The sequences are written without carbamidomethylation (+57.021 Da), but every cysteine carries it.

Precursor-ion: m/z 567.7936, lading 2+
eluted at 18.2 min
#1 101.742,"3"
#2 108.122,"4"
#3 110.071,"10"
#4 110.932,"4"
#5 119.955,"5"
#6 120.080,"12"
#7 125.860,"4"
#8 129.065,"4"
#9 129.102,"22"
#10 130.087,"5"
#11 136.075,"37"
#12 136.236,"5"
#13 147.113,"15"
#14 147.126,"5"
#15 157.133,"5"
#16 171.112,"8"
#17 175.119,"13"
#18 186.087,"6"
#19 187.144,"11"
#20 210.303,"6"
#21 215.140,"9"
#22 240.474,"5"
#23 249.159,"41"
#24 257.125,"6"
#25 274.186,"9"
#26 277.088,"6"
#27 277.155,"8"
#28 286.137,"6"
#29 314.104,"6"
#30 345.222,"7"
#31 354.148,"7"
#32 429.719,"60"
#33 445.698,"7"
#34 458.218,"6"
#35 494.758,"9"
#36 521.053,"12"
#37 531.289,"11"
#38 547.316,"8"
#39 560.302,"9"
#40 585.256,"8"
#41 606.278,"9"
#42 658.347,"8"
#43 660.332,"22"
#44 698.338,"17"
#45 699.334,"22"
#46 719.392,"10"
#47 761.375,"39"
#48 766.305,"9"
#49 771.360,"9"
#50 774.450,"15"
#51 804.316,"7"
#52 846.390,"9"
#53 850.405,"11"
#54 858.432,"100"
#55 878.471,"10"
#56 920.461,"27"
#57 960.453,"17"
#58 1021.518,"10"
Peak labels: {"175.12": "y1+ +R", "274.19": "y2+ +V", "531.29": "y4+ +QE", "660.33": "y5+ +E", "761.38": "y6+ +T", "858.43": "y7+ +P", "429.72": "y7++", "277.16": "b2+ +YL", "249.16": "a2+", "136.08": "Imm-Y"}
Suggested sequence: YLPTEQEVR (prob. 99%)
Elemental formula: C50H79N13O17
Error: +0.8 ppm
Bond coverage: 6 of 8
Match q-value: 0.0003
Protein: FAD-dependent oxidoreductase domain-containing protein 2 (FOXRED2, Q8IWF2)
Organism: Homo sapiens
Neutral mass: 1133.573 Da

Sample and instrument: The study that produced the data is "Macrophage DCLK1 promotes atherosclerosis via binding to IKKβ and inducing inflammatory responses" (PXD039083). Biological source: Homo sapiens. Sample conditions: strain: HEK293T; material: cell lysate immunoprecipitate; genotype: Flag-DCLK1 overexpression; extract: co-immunoprecipitation. Proteins were subjected to digestion with trypsin. For these measurements the instrument was Q Exactive Plus and fragmentation was done by HCD.